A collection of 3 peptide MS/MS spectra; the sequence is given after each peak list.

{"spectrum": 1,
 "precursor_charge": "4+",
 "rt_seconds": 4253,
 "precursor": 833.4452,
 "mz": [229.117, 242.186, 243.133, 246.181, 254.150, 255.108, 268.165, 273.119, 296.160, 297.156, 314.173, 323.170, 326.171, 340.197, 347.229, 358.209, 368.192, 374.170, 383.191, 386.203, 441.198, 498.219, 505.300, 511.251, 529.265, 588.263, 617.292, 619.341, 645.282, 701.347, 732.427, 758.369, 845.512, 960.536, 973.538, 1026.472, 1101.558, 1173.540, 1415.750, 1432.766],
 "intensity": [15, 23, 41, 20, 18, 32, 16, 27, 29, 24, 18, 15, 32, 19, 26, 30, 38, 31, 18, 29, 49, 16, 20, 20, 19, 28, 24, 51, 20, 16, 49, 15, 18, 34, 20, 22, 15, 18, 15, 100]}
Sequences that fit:
- ELASQPDIDGFLVGGASLKPEFVDIINSATVK (confidence 90%)
Chemical formula: C150H240N36O49; Bonds covered: 14 of 31; Precursor neutral mass: 3329.752 Da
Peak labels: y2 (246.18), y3 (347.23), y5 (505.30), y6 (619.34), y7 (732.43), y8 (845.51), y9 (960.54), y13 (1432.77), y19(2+) (973.54), b2 (243.13), b3 (314.17), b5 (529.27), b10 (1026.47), b11 (1173.54), y13-NH3 (1415.75), b3-H2O (296.16), b4-H2O (383.19), b5-H2O (511.25), internal-DI (229.12), internal-LK (242.19), internal-NSA-H2O (255.11), internal-NSA (273.12), internal-PDI (326.17), internal-PEF (374.17), internal-INSA (386.20), internal-PDID (441.20), internal-PDIDG (498.22), internal-PEFVD (588.26), internal-PEFVDI (701.35)

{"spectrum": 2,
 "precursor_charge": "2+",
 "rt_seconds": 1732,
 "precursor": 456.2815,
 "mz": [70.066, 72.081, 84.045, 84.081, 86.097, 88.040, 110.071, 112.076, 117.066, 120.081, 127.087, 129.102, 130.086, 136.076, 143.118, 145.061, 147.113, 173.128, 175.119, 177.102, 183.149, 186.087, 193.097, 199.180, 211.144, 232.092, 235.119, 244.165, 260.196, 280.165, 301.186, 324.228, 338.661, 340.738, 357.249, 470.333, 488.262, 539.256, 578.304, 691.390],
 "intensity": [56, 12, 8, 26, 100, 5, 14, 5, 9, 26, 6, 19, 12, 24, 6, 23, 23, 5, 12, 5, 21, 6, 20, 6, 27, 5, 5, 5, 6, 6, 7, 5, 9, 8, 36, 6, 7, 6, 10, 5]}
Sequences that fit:
- SGSPLIPLK (confidence 99%)
Chemical formula: C42H74N10O12; Bonds covered: 6 of 8; Precursor neutral mass: 910.548 Da
Peak labels: y1 (147.11), y2 (260.20), y3 (357.25), y4 (470.33), y6(2+) (340.74), b2 (145.06), b3 (232.09), y1-H2O (129.10), y1-NH3 (130.09), a2 (117.07), internal-PL-CO (183.15), internal-PL (211.14), internal-PLI (324.23), imm. P (70.07), imm. K-NH3 (84.08), imm. L/I (86.10)

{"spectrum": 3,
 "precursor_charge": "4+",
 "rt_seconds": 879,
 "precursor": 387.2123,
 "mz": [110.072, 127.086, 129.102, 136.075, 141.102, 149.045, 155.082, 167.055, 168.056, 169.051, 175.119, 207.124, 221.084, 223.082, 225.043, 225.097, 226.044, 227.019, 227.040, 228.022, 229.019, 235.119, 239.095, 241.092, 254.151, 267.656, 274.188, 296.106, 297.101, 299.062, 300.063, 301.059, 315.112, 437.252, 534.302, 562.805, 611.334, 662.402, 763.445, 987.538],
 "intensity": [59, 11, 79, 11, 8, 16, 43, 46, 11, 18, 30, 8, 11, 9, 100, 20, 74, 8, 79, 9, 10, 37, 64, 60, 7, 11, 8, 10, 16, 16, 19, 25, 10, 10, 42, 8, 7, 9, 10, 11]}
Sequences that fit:
- APGVPHSHTKPYVR (confidence 99%)
Chemical formula: C70H108N22O18; Bonds covered: 9 of 13; Precursor neutral mass: 1544.820 Da
Peak labels: y1 (175.12), y2 (274.19), y3 (437.25), y4 (534.30), y4(2+) (267.66), y5 (662.40), y6 (763.45), y8 (987.54), y9(2+) (562.81), y10(2+) (611.33), a2 (141.10), internal-PGV (254.15), imm. H (110.07), imm. Y (136.08)

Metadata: The peptides come from proteins digested with trypsin. Fragmentation used: HCD.